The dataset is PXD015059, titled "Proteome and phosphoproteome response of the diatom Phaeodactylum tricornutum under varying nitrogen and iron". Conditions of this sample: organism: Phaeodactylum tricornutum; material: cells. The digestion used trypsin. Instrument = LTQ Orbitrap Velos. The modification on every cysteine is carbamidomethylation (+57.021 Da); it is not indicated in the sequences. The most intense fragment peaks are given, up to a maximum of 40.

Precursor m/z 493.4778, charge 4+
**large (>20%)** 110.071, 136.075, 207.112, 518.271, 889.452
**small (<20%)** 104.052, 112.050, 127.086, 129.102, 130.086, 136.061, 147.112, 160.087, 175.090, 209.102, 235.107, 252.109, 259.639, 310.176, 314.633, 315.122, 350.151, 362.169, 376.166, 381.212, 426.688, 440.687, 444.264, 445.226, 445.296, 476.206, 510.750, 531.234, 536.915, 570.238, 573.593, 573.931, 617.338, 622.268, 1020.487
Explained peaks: 136.075 [imm(Y)], 207.112 [a2], 110.071 [imm(H)], 889.452 [y8], 518.271 [y4], 381.212 [y3], 129.102 [y1-H2O], 310.176 [y2], 617.338 [y5], 440.687 [b7++], 147.112 [y1], 445.226 [y8++], 209.102 [HA internal], 130.086 [y1-NH3], 476.206 [b8++], 235.107 [b2], 259.639 [y4++], 536.915 [y14+++], 570.238 [b10++], 376.166 [b6++], 1020.487 [y9], 510.750 [y9++], 252.109 [HN internal], 104.052 [imm(M)]
Sequences that fit:
1. AYQHNHEAMGSQVHAYK (very strong, 99%)
PTMs: none | Elemental formula: C85H123N27O26S | Calculated mass: 1969.8853 Da | Error: -1.6 ppm | Matched intensity: 76% | Bond coverage: 12 of 16 | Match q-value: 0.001 | Residues the ladder does not order: A1-Y2, H4-H6, S11-Q12